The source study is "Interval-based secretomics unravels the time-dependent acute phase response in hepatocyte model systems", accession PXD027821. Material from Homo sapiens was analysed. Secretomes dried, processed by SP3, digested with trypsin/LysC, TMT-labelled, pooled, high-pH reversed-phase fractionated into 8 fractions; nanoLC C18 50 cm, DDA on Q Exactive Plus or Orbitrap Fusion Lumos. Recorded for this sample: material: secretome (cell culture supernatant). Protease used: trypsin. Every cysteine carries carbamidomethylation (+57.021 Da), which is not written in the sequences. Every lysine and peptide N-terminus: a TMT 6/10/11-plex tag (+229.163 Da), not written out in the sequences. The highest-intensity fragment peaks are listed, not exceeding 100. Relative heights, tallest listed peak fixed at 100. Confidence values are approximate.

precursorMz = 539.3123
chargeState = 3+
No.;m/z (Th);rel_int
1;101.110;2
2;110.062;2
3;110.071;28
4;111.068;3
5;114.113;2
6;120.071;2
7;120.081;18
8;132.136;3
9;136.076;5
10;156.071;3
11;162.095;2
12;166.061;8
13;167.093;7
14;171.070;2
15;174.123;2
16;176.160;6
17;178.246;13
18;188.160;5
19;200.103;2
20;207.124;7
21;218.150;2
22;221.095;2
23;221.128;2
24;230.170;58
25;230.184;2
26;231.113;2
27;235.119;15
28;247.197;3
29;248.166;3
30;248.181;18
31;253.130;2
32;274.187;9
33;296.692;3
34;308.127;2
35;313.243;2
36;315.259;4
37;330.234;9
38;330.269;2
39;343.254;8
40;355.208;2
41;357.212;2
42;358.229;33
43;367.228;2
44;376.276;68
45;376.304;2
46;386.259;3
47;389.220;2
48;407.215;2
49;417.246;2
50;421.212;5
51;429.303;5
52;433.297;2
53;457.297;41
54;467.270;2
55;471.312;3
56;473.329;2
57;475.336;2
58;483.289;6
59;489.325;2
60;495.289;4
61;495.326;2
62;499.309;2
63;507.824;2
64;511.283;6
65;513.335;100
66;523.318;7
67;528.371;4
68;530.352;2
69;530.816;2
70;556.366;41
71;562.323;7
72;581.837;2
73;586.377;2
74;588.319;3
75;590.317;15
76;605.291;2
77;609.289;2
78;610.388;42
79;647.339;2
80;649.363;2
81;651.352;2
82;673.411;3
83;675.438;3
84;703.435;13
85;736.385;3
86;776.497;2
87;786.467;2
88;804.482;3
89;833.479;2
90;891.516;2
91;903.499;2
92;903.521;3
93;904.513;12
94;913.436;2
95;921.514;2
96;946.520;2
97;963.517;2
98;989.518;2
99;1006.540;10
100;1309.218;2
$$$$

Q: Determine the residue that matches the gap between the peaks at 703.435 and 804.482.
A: The distance between the peaks is 101.047, which fits the residue mass of threonine (T), 101.048.

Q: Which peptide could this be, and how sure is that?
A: QVVFTSDPHK
Conf.: near certain, 99%
Next best: none in contention

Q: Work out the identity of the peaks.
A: 376.276 = y1, 513.335 = y2, 610.388 = y3, 358.229 = b1, 457.297 = b2, 556.366 = b3, 703.435 = b4, 804.482 = b5, 891.516 = b6, 1006.540 = b7, 495.326 = y2-H2O, 786.467 = b5-H2O, 989.518 = b7-NH3, 330.234 = a1, 429.303 = a2, 528.371 = a3, 675.438 = a4, 207.124 = internal-PH-CO, 235.119 = internal-PH, 110.071 = immonium H, 120.081 = immonium F, 230.170 = whole tag